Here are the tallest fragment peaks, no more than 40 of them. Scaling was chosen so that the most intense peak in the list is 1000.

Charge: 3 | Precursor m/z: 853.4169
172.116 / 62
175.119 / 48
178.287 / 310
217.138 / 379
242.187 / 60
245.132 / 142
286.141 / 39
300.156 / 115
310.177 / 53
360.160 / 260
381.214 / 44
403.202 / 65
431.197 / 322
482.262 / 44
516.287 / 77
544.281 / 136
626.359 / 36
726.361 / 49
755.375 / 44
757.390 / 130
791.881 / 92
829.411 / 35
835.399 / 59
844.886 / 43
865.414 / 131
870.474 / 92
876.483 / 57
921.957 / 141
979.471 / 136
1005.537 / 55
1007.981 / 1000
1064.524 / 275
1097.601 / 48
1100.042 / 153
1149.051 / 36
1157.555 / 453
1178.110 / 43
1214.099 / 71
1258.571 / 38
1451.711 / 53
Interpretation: MLDAIGDLFMC[Carbamidomethyl]GHNIIGAFTAYK
Conf.: 99%
Modified residues: carbamidomethylation on C11 | Elemental formula: C115H176N28O32S3 | Precursor mass error: +4.7 ppm | Explained intensity: 85% | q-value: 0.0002 | Species: Escherichia coli | Neutral mass: 2557.229 Da | Order taken from the database: C11-H13, N14-I15, G17-F19, Y22-K23
Assigned peaks:
mz,ion
310.18,y2
381.21,y3
482.26,y4
757.39,y7
870.47,y8
1097.60,y10
1451.71,y13
726.36,y13(2+)
791.88,y14(2+)
865.41,y15(2+)
921.96,y16(2+)
979.47,y17(2+)
1007.98,y18(2+)
1064.52,y19(2+)
1100.04,y20(2+)
1157.56,y21(2+)
1214.10,y22(2+)
245.13,b2
360.16,b3
431.20,b4
544.28,b5
829.41,b8
844.89,b15(2+)
1149.05,y21-NH3(2+)
217.14,a2
403.20,a4
516.29,a5
286.14,int IGD
300.16,int LDA

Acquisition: Taxonomy: Escherichia coli. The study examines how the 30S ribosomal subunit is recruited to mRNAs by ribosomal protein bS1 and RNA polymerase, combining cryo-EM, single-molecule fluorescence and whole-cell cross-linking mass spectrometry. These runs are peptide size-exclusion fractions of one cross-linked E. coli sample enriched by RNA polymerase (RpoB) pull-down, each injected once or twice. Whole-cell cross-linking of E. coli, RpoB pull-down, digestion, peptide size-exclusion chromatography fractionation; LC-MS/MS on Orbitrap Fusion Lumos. Experimental condition: fraction: peptide SEC fraction 7. Proteins were subjected to digestion with trypsin. Instrument used: Orbitrap Fusion Lumos. Fragmentation used: HCD.